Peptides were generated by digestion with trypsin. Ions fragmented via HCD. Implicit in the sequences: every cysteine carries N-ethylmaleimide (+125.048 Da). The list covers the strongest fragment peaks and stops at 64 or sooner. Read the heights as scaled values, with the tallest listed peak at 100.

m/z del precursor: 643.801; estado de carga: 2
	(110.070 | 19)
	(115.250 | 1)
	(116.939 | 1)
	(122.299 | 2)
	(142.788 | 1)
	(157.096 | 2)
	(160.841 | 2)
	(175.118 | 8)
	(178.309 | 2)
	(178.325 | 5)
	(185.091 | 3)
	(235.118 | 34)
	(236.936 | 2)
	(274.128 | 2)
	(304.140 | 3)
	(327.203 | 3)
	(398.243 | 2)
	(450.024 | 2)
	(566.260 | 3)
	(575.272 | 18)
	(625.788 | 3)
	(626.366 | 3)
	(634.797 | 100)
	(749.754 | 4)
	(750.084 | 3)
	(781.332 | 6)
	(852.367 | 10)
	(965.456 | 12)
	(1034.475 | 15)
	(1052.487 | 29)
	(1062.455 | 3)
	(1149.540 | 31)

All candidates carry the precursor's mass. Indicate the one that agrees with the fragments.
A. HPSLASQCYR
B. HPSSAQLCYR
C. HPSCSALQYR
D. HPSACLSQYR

A, sequence HPSLASQCYR.

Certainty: 99%
Identified fragments:
175.118  y1+
781.332  y5+
852.367  y6+
965.456  y7+
1052.487  y8+
1149.540  y9+
575.272  y9++
235.118  b2+
1034.475  y8-H2O+
566.260  y9-H2O++
304.140  b3-H2O+
634.797  precursor-H2O++
157.096  internal-PS-CO
185.091  internal-PS
110.070  H immonium